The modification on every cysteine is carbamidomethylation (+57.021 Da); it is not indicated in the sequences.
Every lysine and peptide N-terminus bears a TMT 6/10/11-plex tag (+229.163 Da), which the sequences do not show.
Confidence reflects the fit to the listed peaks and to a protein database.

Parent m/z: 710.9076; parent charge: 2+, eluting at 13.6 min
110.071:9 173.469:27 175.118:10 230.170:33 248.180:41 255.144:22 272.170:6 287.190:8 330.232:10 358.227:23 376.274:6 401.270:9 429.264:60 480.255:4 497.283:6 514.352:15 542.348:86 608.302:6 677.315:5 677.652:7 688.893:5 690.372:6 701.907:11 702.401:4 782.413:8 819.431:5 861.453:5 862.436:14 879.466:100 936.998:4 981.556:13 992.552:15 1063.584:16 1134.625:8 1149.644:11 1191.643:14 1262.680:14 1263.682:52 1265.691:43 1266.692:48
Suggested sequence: GAALPPSTGPAPR
Reliability: 0.99
Mods: only the fixed ones
Formula: C60[13C]4H106N17[15N]O18
Theoretical neutral mass: 1419.8037 Da
Matched intensity: 63%
Bonds covered: 9 of 12
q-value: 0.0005
Protein: Putative microtubule binding protein (CTHT_0022150, G0S410)
Identified fragments: 175.118: y1, 272.170: y2, 497.283: y5, 782.413: y8, 879.466: y9, 992.552: y10, 1063.584: y11, 1134.625: y12, 287.190: b1, 358.227: b2, 429.264: b3, 542.348: b4, 981.556: b9, 1149.644: b11, 255.144: y2-NH3, 480.255: y5-NH3, 861.453: y9-H2O, 862.436: y9-NH3, 330.232: a2, 401.270: a3, 514.352: a4, 701.907: p-H2O(2+), 702.401: p-NH3(2+), 230.170: whole tag

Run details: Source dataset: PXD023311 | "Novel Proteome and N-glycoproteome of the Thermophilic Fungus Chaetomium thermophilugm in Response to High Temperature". The sample was sourced from Thermochaetoides thermophila. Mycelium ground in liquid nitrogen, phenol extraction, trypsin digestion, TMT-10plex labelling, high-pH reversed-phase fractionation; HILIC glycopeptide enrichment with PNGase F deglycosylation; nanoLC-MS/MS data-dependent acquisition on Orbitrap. Enzyme used for proteolysis: trypsin. Data were collected with HCD fragmentation on Q Exactive Plus.